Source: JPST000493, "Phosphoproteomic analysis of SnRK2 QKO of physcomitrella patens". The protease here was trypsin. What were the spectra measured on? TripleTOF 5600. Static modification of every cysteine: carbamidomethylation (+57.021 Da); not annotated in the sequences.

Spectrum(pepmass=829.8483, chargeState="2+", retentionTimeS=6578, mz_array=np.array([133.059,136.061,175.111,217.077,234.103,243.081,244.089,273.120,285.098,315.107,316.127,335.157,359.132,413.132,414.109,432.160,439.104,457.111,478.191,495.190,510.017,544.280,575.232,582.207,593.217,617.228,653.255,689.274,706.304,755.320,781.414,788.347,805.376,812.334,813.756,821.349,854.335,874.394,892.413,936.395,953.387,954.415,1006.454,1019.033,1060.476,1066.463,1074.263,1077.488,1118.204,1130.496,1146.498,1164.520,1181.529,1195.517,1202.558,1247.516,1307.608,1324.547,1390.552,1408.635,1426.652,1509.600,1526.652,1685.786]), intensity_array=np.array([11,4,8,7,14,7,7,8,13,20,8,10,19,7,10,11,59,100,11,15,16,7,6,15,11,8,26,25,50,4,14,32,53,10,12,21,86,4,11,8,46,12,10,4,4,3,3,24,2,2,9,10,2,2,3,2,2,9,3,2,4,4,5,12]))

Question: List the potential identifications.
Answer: YANEDIVSNASCTTN, very high, 99%

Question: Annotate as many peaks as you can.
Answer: [(133.059, "y1"), (273.120, "SNA internal"), (335.157, "y3"), (478.191, "b4"), (495.190, "y4"), (582.207, "y5"), (593.217, "b5"), (653.255, "y6"), (689.274, "b6-NH3"), (706.304, "b6"), (788.347, "b7-NH3"), (805.376, "b7"), (821.349, "parent-NH3++"), (854.335, "y8"), (874.394, "b8-H2O"), (892.413, "b8"), (953.387, "y9"), (1006.454, "b9"), (1060.476, "b10-NH3"), (1066.463, "y10"), (1077.488, "b10"), (1146.498, "b11-H2O"), (1164.520, "b11"), (1181.529, "y11"), (1324.547, "b12"), (1509.600, "b14-NH3"), (1526.652, "b14")]

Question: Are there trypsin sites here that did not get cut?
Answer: No.

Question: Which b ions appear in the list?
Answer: b4, b5, b6, b7, b8, b9, b10, b11, b12 and b14.

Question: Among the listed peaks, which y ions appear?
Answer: y1, y3, y4, y5, y6, y8, y9, y10 and y11.